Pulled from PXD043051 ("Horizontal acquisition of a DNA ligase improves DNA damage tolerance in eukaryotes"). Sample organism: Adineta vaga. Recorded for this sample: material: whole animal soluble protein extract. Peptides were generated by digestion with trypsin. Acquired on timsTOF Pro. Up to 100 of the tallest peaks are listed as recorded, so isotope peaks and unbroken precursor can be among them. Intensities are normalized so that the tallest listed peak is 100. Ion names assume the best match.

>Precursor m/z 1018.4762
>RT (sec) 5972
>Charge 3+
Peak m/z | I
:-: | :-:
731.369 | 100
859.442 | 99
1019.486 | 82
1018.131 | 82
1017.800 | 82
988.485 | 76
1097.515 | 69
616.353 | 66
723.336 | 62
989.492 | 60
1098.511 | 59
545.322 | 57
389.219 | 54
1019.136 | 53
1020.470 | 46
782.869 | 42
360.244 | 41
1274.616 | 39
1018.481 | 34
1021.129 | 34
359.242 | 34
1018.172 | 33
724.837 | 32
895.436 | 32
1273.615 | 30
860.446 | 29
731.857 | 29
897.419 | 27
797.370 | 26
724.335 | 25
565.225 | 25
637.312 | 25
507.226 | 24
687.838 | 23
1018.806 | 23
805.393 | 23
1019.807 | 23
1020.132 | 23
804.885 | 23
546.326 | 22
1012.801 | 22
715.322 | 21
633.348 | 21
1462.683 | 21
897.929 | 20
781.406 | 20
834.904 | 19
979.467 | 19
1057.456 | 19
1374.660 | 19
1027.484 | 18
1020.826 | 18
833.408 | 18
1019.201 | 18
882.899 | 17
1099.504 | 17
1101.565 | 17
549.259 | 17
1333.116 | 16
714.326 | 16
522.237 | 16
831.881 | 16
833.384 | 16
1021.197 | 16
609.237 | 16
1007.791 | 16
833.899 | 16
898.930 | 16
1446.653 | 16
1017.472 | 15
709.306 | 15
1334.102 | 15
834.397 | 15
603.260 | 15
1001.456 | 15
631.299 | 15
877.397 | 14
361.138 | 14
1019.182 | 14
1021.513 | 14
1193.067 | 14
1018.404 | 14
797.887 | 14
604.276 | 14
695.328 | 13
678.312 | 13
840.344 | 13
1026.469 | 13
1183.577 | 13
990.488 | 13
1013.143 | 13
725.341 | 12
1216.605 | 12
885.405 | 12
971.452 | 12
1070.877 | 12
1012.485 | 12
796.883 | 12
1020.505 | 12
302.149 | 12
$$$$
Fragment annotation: no ion series assigned
Call: no confident match
Neutral mass: 3052.407 Da